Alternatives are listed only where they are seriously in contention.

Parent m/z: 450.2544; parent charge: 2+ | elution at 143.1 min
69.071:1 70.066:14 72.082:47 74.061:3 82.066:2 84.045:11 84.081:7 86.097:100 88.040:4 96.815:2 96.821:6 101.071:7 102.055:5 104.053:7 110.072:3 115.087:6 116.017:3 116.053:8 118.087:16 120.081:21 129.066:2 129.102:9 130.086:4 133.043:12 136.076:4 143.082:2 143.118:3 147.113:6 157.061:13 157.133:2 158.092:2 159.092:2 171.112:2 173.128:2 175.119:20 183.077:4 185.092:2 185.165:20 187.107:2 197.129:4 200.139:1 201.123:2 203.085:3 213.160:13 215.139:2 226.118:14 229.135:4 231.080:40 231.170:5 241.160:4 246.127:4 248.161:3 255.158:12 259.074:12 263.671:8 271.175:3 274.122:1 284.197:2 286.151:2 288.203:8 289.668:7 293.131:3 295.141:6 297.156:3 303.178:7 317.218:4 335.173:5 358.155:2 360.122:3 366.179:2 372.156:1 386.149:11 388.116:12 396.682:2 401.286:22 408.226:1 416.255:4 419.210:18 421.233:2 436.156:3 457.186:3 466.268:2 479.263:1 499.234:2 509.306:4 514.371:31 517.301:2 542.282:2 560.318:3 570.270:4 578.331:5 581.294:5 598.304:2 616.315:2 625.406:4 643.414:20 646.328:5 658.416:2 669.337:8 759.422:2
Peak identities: imm(P) = 70.07; imm(V) = 72.08; imm(Q-NH3) = 84.05; imm(L/I) = 86.10; imm(Q) = 101.07; y1 = 118.09; imm(C(cam)) = 133.04; a2 = 185.17; b2 = 213.16; y2 = 231.17; b3 = 284.20; int APQ = 297.16; int PQC(cam) = 386.15; int APQC(cam) = 457.19; int PQC(cam)L = 499.23; b5 = 509.31; y5 = 616.32; b6 = 669.34
Interpretation: VIAPQC(cam)LV
Assignment confidence: 35%
Other possibilities: none close
Observed mass: 898.494 Da

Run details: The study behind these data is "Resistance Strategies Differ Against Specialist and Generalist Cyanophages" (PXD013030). Experimental condition: organism: Synechococcus; treatment: uninfected. Digestion protease: trypsin. Measured on Q Exactive (HCD).